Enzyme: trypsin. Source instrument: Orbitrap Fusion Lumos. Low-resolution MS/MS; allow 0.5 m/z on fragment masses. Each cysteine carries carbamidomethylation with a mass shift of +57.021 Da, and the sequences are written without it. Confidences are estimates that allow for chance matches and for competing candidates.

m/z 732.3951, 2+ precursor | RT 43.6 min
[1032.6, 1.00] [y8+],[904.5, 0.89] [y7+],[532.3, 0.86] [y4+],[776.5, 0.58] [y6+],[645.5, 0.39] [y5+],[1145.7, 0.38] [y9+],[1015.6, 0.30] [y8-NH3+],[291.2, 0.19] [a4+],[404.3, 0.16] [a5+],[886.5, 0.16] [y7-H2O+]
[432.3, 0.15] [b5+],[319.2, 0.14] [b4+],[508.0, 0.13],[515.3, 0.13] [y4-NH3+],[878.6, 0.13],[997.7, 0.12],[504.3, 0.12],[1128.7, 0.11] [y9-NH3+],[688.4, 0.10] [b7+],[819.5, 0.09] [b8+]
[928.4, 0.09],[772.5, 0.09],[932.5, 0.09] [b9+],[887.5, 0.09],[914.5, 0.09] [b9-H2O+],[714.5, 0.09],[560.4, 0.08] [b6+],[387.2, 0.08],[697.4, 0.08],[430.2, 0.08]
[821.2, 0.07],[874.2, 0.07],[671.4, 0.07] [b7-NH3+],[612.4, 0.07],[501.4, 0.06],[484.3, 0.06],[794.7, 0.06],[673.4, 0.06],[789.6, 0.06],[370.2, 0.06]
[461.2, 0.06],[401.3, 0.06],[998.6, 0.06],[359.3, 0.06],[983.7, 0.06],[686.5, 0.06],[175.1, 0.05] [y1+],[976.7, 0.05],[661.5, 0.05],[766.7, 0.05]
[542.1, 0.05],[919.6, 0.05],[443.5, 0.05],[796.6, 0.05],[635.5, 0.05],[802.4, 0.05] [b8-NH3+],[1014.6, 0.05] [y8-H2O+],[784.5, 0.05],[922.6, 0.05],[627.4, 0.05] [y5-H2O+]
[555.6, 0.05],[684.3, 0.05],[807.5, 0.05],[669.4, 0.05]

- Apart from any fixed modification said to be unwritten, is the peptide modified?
  Negative.

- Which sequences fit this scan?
  GGGFLQQMLPLFR (99%)

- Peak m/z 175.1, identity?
  The ion observed at m/z 175.1 is y1+. It represents the last residue (R), charge 1+.